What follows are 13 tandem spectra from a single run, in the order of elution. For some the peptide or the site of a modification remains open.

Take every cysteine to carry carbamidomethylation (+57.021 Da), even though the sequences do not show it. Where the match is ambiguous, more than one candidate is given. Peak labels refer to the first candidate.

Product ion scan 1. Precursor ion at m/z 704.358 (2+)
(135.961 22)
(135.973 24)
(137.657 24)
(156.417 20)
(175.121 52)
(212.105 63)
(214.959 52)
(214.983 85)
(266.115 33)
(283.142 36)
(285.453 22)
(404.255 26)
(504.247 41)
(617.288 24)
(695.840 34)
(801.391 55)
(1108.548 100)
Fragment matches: 175.121: y1, 212.105: b2, 266.115: b3-NH3, 283.142: b3, 695.840: p-NH3++, 801.391: y9, 1108.548: y12-NH3
Candidate: NPAPARPAEGGAGSR, highly likely

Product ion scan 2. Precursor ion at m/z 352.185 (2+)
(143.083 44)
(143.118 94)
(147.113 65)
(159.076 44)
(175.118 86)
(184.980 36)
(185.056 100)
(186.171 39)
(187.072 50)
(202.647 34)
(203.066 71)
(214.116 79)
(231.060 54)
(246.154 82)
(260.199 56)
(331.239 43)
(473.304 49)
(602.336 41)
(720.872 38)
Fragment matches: 147.113: y1, 203.066: a2, 231.060: b2, 260.199: y2, 331.239: y3, 473.304: y5
Candidate: DDAAALK, highly likely

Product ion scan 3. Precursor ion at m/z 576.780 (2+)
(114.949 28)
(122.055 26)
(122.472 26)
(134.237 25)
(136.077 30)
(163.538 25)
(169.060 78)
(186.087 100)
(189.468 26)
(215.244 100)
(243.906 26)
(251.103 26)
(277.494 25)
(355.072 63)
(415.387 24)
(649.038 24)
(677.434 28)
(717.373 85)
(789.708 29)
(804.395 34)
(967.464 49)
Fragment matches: 136.077: Y immonium, 169.060: b2-NH3, 186.087: b2, 251.103: int(YS), 717.373: y7, 804.395: y8, 967.464: y9
Candidate: GQYSPTSEVGK, highly likely

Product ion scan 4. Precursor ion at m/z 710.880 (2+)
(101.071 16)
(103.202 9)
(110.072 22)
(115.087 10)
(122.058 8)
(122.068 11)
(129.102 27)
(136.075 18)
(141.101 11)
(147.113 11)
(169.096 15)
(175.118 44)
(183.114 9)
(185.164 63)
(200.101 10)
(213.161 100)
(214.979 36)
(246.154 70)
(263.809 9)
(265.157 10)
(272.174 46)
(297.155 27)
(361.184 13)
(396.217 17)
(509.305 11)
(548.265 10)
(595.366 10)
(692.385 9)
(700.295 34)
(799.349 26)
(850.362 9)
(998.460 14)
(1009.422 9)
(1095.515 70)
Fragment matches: 101.071: Q immonium, 110.072: H immonium, 141.101: int(PA-CO), 169.096: int(PA), 175.118: y1, 185.164: a2, 200.101: int(AQ), 213.161: b2, 246.154: y2, 297.155: int(PAQ), 361.184: y3, 548.265: y10++, 700.295: y6, 998.460: y9, 1095.515: y10
Candidate: VLLPAQVSHDDAR, almost certain

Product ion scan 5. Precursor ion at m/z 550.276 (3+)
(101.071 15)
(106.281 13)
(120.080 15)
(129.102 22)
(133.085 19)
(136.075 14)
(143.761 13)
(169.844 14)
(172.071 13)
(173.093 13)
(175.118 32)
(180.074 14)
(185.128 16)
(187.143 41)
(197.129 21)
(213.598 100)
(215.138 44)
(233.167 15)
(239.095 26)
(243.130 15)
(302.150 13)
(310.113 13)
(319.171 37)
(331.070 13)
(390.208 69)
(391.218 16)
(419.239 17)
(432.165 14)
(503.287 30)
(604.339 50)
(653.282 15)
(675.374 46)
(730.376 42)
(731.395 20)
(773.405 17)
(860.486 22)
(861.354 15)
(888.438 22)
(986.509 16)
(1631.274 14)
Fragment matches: 172.071: int(GN), 173.093: int(AT), 175.118: y1, 185.128: int(IA), 187.143: a2, 197.129: b2-H2O, 215.138: b2, 319.171: y3, 390.208: y4, 503.287: y5, 604.339: y6, 675.374: y7, 861.354: b9
Candidate: ITGNSSADDIATLAGSR, almost certain

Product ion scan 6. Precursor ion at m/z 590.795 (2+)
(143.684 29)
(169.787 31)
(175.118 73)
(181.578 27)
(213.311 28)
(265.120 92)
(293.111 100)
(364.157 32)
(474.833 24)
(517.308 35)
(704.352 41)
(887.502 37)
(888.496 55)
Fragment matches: 175.118: y1, 265.120: a2, 293.111: b2, 364.157: b3, 704.352: y6
Candidate: YEALATEIDR, highly likely

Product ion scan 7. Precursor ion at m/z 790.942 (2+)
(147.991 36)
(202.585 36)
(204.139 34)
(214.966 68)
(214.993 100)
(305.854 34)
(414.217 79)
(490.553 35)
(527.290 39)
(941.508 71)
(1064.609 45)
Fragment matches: 414.217: b3, 527.290: b4, 941.508: y9
Candidate: YIHLIPANVNADIK, about even

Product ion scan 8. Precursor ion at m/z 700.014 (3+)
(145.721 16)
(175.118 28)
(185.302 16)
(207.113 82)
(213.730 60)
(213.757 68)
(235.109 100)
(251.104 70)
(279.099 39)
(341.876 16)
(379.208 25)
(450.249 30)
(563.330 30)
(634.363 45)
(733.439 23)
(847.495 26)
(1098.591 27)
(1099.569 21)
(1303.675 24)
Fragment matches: 175.118: y1, 207.113: a2, 235.109: b2, 379.208: y3, 450.249: y4, 563.330: y5, 634.363: y6, 733.439: y7, 847.495: y8, 1098.591: y11
Candidate: YAVNNSFGFGGHNVALAFGR, highly likely

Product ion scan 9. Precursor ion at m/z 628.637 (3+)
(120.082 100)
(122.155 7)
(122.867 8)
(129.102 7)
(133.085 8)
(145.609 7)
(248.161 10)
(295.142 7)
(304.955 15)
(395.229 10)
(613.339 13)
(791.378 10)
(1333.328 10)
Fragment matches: 120.082: F immonium, 129.102: y1-H2O, 248.161: y2, 295.142: int(FF), 395.229: y3, 613.339: y5, 791.378: b7
Candidate: KGQESFNFGEFFAFTK, highly likely

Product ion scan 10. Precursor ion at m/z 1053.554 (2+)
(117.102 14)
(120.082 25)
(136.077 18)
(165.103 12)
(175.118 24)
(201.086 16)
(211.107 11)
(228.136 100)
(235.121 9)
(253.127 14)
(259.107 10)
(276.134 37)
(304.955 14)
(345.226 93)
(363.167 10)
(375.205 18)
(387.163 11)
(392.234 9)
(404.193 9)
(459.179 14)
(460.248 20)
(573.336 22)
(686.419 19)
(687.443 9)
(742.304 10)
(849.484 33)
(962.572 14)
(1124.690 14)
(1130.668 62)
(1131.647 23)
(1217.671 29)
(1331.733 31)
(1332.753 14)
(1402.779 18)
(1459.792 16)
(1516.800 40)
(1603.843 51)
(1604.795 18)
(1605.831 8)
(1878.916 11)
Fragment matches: 120.082: F immonium, 136.077: Y immonium, 175.118: y1, 211.107: b2-NH3, 228.136: b2, 276.134: int(QF), 345.226: y3, 363.167: int(FQS), 375.205: b3, 404.193: int(QFQ), 460.248: y4, 573.336: y5, 686.419: y6, 849.484: y7, 962.572: y8, 1130.668: y10, 1217.671: y11, 1331.733: y12, 1402.779: y13, 1459.792: y14, 1516.800: y15, 1603.843: y16
Candidate: VQFQSGGANSPALYLLDGLR, almost certain

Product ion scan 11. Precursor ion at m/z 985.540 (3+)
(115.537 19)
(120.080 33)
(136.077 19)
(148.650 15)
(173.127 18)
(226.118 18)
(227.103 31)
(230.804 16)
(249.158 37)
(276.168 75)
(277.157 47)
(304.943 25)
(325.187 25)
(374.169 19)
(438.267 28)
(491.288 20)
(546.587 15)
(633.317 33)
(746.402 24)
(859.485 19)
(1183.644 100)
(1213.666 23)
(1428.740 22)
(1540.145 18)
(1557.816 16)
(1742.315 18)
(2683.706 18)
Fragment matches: 136.077: Y immonium, 226.118: int(PAG), 249.158: a2, 277.157: b2, 325.187: int(PAGV), 438.267: int(PAGVL), 491.288: b4, 633.317: y7, 746.402: y8, 859.485: y9, 1213.666: b12, 1557.816: y17
Candidate: YLITPAVDVLAGLAESSAPAGVLIAATADGK, about even

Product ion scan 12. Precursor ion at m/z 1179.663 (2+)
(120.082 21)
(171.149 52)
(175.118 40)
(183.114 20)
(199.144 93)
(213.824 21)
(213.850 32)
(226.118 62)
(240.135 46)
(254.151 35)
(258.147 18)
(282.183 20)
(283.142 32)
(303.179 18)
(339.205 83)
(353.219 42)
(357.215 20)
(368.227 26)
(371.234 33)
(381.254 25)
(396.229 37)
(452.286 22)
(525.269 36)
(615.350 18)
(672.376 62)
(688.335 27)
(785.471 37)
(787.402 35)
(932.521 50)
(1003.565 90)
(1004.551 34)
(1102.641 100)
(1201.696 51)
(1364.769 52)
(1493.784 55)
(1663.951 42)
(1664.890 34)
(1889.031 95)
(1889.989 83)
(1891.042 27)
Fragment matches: 120.082: F immonium, 171.149: a2, 175.118: y1, 199.144: b2, 226.118: int(PQ), 303.179: y3, 381.254: b4-H2O, 452.286: b5-H2O, 525.269: int(PQGLE), 615.350: y6, 672.376: y7, 785.471: y8, 932.521: y9, 1003.565: y10, 1102.641: y11, 1201.696: y12, 1364.769: y13, 1493.784: y14, 1889.031: y18
Candidate: VVISAPQGLEYVVAFLGALQAGR, almost certain

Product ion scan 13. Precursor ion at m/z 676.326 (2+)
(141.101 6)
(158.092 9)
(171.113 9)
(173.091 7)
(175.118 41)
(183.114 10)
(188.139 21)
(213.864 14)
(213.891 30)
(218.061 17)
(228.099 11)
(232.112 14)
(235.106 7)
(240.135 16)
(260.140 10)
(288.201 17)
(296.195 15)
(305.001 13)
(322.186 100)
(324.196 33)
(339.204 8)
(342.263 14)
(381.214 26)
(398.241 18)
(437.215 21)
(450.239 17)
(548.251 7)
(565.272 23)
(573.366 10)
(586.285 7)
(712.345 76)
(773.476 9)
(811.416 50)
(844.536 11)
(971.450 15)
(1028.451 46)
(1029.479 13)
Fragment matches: 158.092: y1-NH3, 171.113: int(IG), 175.118: y1, 183.114: a2, 218.061: int(GC), 296.195: a3, 322.186: y2, 324.196: b3, 381.214: b4, 437.215: y3, 548.251: y4-NH3, 565.272: y4, 712.345: y5, 811.416: y6, 971.450: y7, 1028.451: y8
Candidate: [Gln->pyro-Glu]-QVIGCVFQDFR, almost certain

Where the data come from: Derived from Mycobacterium tuberculosis. Proteogenomic and multi-omics characterisation of Mycobacterium tuberculosis strain RUS_B0, a representative of the Beijing B0/W148 cluster, compared with reference strain H37Rv. Label-free proteomics of cultured cells was combined with genome and RNA-seq data to find expression differences, correct gene start sites and identify new genes; the H37Rv proteome came from a separate dataset. Cells grown statically in Middlebrook 7H9 with OADC, bead-beating lysis, SDS/DTT, 1D SDS-PAGE, in-gel trypsin digestion (fractionated or total load), C18 cleanup; nano-LC C18 with Q Exactive HF, data-dependent top-25 HCD. The sample: material: cells; medium: Middlebrook 7H9 with OADC; extract: whole-cell lysate, in-gel trypsin digest. Proteins were subjected to digestion with trypsin.